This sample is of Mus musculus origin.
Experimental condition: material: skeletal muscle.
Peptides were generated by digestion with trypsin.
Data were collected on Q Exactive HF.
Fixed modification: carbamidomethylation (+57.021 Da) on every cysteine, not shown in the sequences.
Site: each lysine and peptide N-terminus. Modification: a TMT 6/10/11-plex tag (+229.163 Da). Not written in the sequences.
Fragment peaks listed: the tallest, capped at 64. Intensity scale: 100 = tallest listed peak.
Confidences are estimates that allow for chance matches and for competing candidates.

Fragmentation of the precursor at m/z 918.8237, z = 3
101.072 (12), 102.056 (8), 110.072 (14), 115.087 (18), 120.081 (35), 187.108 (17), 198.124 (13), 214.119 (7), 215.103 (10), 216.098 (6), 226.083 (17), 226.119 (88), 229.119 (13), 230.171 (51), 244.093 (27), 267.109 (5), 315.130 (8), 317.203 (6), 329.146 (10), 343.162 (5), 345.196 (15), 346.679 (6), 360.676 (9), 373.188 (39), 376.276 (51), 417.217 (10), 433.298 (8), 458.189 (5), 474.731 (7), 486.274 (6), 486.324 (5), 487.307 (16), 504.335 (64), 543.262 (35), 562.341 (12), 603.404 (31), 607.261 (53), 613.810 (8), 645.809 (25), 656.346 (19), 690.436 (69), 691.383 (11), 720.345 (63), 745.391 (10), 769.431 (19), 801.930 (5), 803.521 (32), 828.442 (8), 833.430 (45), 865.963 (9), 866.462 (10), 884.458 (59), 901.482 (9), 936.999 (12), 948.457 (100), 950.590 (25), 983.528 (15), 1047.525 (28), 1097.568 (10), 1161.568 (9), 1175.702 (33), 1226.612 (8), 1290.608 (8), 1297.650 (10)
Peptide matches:
1. DM[Oxidation]DLIDVNEAFAPQFLSVQK, 99%
Theoretical neutral mass: 2753.4352 Da
Mass error: +5.1 ppm
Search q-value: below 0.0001
Species: Mus musculus
Order taken from the database: M2-D3, A10-A12, P13-Q14
Fragment matches: immonium Q (101.072), immonium E (102.056), immonium F (120.081), internal SV (187.108), internal PQ-28 (198.124), internal VN (214.119), internal DV (215.103), internal NE-28 (216.098), internal NE-18 (226.083), internal PQ (226.119), internal DL (229.119), whole tag (230.171), internal NE (244.093), internal NEA (315.130), a1 (317.203), internal DVN (329.146), internal VNE (343.162), b1 (345.196), internal PQF (373.188), y1 (376.276), internal DVNE (458.189), internal PQFL (486.274), y2-18 (486.324), y2-17 (487.307), y2 (504.335), b3-64 (543.262), y3 (603.404), b3 (607.261), b4-64 (656.346), y4 (690.436), b4 (720.345), b5-64 (769.431), y5 (803.521), b5 (833.430), b6-64 (884.458), b6 (948.457), y6 (950.590), b7-64 (983.528), b7 (1047.525), b8-64 (1097.568), b8 (1161.568), y8 (1175.702), b9-64 (1226.612), b9 (1290.608), b10-64 (1297.650)